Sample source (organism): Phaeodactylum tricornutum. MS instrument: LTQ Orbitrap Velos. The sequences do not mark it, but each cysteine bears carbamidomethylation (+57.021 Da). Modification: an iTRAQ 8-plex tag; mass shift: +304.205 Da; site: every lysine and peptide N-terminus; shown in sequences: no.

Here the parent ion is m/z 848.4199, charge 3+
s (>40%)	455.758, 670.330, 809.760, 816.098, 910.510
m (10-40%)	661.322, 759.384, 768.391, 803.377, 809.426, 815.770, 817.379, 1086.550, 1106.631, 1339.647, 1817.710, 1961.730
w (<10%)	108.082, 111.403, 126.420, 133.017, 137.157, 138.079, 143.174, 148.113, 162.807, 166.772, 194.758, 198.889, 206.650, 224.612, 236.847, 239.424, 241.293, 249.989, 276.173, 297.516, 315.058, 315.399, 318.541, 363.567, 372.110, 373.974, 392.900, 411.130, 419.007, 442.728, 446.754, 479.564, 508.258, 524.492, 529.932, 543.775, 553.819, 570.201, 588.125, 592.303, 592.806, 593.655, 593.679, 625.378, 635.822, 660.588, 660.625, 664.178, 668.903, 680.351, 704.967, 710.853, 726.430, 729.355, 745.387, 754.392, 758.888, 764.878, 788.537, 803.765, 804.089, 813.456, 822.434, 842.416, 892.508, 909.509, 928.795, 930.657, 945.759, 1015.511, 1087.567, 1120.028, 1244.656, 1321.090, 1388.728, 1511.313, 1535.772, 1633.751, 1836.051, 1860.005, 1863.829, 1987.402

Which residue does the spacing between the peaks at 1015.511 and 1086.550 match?
A difference of 71.039 is observed; it matches alanine (A), residue mass 71.037.

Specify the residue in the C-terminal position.
That is lysine (K).

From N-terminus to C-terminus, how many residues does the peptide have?
The peptide has 17 residues.

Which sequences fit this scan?
YRFEDAPSS[Phospho]PVPSTSSK [98%]

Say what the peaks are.
910.510 y6; 670.330 b9-H3PO4(2+); 455.758 y6(2+); 817.379 b11(2+); 768.391 b11-H3PO4(2+); 1106.631 y8; 815.770 parent-H3PO4(3+); 1086.550 b6; 1339.647 b9-H3PO4; 1015.511 b5; 543.775 b6(2+); 842.416 parent-H2O(3+); 625.378 y3; 1633.751 b11; 729.355 y11(2+); 508.258 b5(2+); 813.456 y5; 592.806 b7(2+) M+1; 446.754 y6-H2O(2+); 726.430 y4; 592.303 b7(2+); 553.819 y8(2+); 1535.772 b11-H3PO4; 764.878 y12(2+); 1087.567 b6 M+1; 892.508 y6-H2O; 635.822 b8(2+)

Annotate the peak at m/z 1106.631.
Peak m/z 1106.631 -> y8: the last 8 residues (PVPSTSSK), charge 1+.